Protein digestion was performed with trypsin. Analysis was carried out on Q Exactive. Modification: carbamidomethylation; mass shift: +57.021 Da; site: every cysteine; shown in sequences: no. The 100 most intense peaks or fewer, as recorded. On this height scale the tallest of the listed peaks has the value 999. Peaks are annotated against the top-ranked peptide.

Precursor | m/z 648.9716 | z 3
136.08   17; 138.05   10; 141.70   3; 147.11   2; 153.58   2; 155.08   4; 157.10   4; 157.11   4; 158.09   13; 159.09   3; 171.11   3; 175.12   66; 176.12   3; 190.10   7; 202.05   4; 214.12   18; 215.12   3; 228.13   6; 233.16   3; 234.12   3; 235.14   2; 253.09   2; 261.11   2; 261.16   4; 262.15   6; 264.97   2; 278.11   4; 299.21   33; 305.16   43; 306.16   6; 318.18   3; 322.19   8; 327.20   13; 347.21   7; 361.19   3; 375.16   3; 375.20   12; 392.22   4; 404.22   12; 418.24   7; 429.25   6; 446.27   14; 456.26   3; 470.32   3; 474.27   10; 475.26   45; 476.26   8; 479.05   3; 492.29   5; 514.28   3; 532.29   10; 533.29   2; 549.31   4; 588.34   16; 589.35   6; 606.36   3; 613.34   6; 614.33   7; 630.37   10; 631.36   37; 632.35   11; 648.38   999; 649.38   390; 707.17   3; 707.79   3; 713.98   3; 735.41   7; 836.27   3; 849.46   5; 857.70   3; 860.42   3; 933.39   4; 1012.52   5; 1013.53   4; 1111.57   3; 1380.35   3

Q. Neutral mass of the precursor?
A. Neutral mass: 1943.893 Da; formula: (m/z − 1.00728) × 3.

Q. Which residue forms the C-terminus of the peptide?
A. Arginine, R.

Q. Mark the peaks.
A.
- 175.12: y1
- 404.22: y4
- 475.26: y5
- 588.34: y6
- 735.41: y7
- 849.46: y8
- 1012.52: y9
- 1111.57: y10
- 933.39: b8
- 157.11: y1-H2O
- 158.09: y1-NH3
- 155.08: b2-CH4SO
- 136.08: Y immonium
- 176.12: y1 iso1
- 476.26: y5 iso1
- 589.35: y6 iso1
- 1013.53: y9 iso1

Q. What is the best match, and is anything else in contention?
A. AM[+15.9949]DENKEVYNFLASAAR
P(correct): 99%
Next best: none

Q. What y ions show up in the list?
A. y1, y4, y5, y6, y7, y8, y9 and y10.

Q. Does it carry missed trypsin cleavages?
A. The sequence shows 1: after K6.

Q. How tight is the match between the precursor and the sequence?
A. Theoretical m/z 648.9755; mass error -6.0 ppm.

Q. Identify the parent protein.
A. Aconitate hydratase A (acnA, A0A0K2G845), residues 108 to 124.